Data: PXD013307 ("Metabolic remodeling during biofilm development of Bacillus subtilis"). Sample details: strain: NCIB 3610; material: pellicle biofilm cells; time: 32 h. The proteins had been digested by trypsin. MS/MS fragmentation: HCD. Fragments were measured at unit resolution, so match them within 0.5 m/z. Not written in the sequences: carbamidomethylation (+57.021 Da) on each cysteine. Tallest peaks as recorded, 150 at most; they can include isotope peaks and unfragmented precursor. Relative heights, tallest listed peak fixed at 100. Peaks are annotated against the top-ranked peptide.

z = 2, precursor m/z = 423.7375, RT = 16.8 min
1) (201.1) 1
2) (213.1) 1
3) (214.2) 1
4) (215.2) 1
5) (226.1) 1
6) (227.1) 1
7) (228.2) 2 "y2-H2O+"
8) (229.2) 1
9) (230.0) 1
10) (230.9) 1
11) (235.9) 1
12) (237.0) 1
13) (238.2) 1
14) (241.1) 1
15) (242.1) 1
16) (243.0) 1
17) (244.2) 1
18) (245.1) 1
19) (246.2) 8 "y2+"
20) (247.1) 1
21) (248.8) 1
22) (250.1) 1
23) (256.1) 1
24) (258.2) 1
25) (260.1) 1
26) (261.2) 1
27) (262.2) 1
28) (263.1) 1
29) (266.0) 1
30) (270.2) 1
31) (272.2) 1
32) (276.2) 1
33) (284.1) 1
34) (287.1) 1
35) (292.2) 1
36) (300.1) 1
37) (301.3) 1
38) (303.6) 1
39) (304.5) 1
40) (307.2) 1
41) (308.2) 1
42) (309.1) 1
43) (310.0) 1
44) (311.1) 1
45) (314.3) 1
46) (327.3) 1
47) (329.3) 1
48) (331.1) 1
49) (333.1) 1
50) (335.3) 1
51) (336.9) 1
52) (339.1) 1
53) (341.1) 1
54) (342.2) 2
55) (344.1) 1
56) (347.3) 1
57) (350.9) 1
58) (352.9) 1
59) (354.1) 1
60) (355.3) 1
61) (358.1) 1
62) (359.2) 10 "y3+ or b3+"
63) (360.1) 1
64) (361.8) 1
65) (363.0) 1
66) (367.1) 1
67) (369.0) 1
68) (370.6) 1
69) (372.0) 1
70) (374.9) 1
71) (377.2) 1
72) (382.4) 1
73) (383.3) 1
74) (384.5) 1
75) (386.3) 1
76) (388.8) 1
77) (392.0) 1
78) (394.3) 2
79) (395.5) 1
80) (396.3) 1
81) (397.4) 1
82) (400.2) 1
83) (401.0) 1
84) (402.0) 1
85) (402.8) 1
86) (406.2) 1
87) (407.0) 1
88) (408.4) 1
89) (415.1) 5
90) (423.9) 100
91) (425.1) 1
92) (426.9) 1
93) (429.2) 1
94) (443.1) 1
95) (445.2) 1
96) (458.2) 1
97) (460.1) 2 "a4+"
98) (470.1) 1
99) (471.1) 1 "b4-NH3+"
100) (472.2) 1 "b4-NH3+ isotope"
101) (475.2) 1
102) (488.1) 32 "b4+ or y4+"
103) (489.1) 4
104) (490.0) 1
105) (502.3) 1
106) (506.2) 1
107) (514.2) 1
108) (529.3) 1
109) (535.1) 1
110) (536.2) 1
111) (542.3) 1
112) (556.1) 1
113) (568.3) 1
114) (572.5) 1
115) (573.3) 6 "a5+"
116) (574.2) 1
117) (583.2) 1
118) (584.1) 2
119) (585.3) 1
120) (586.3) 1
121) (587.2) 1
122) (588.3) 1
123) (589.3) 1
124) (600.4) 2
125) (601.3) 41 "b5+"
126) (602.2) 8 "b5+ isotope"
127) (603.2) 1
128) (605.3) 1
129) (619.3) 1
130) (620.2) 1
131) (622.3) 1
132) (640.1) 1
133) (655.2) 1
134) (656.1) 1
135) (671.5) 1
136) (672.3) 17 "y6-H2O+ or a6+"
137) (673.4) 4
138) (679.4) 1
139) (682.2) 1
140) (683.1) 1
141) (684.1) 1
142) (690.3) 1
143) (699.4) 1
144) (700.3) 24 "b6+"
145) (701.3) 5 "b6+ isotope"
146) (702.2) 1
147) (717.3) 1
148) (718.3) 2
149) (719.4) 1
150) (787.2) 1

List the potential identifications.
RSDELVK
Match confidence: 0.99

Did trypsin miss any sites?
n = 1; after R1.

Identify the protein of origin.
Uncharacterized acyl--CoA ligase YtcI (ytcI, C0SPB0), residues 472 to 478.